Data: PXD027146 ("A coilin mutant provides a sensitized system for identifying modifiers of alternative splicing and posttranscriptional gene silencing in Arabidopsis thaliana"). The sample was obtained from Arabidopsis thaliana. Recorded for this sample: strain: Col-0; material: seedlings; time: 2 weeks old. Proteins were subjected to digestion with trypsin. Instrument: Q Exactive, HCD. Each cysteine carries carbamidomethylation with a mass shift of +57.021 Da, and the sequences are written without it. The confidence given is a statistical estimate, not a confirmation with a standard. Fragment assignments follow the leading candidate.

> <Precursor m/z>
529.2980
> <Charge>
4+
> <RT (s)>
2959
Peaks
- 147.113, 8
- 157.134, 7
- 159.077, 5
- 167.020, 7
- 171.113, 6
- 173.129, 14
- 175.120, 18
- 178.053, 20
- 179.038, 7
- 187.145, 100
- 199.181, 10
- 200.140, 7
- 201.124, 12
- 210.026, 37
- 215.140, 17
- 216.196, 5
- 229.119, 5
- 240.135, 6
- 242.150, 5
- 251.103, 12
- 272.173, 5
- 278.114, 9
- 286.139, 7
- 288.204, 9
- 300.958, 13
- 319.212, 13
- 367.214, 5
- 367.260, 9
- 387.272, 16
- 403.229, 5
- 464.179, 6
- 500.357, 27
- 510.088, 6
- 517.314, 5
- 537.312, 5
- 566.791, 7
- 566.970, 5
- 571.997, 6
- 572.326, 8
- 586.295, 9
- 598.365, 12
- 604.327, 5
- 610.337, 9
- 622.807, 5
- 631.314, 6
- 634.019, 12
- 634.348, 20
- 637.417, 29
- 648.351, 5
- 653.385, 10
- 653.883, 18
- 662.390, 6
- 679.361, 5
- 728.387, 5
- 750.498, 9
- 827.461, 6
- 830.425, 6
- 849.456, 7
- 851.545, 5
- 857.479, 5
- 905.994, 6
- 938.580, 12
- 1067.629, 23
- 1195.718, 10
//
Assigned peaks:
mz,ion
175.12,y1 +R
288.20,y2 +L
387.27,y3 +V
500.36,y4 +L
637.42,y5 +H
319.21,y5(2+)
750.50,y6 +L
851.55,y7 +T
938.58,y8 +S
1067.63,y9 +E
1195.72,y10 +K
598.37,y10(2+)
662.39,y11(2+) +Q
857.48,y14(2+) +YNI
572.00,y14(3+)
610.34,y15(3+) +D
634.02,y16(3+) +A
215.14,b2 +TL
653.39,y11-H2O(2+)
653.88,y11-NH3(2+)
905.99,y15-H2O(2+)
187.15,a2
242.15,int. IQ
278.11,int. YN
464.18,int. ADYN
572.33,y14(3+) isotope
634.35,y16(3+) isotope
Best candidate: TLADYNIQKESTLHLVLR
ID confidence: highly likely, 85%
Not ruled out: TLADYNIQKESTLHLVIR (less likely, 15%)
Mods: none
Theoretical neutral mass: 2113.1532 Da
Precursor error: +4.6 ppm
Bonds covered: 14 of 17
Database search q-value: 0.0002
Precursor neutral mass: 2113.163 Da